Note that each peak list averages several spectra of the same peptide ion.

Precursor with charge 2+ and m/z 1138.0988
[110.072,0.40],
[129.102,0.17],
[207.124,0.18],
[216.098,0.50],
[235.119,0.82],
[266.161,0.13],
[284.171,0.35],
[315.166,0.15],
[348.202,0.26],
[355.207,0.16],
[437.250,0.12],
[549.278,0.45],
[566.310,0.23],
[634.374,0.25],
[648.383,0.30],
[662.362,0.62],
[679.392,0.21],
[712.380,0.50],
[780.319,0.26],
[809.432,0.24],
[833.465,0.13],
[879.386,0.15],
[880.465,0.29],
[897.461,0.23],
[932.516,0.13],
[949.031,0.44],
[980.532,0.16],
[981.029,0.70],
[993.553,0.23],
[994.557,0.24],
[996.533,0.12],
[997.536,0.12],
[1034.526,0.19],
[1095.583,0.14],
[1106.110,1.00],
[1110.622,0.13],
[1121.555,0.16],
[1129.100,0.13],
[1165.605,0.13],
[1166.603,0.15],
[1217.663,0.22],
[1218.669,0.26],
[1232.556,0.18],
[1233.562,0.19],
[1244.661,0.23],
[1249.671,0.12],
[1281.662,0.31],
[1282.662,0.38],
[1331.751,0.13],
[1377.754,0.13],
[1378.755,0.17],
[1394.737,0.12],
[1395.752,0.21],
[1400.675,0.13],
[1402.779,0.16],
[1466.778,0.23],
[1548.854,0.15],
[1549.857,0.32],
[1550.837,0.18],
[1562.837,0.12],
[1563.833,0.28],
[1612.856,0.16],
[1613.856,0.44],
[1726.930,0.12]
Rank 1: TNVPHIFAIGDIVGQ(+0.98)PM(+15.99)LAHK (very strong, 99%)
Explained intensity: 78%
Bonds covered: 14 of 20
Species: Escherichia coli
Order taken from the database: T1-N2, G10-D11, G14-Q15, P16-L18, H20-K21
Ions assigned: 1106.110 parent-64^2+, 235.119 int PH, 981.029 y18^2+, 662.362 b6, 216.098 b2, 712.380 y6, 549.278 b5, 949.031 y18-64^2+, 1613.856 y15, 110.072 immonium H, 1282.662 y12, 284.171 y2, 1549.857 y15-64, 648.383 y6-64, 880.465 b8, 1563.833 b15, 1218.669 y12-64, 348.202 int PHI, 634.374 a6, 994.557 b9 13C, 809.432 b7, 566.310 int PHIFA, 1466.778 y14, 993.553 b9, 679.392 int PHIFAI, 1395.752 y13, 1550.837 y15-64 13C, 207.124 int PH-28, 129.102 y1-18, 1378.755 y13-17, 355.207 y3, 1402.779 y14-64, 315.166 b3, 1166.603 b11 13C, 1129.100 parent-18^2+, 1331.751 y13-64, 266.161 y2-18, 1377.754 b13, 1165.605 b11, 932.516 y17^2+, 1110.622 y10, 997.536 y9, 1726.930 y16, 996.533 b19^2+

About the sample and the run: Sample from Escherichia coli. The fragmentation method was HCD.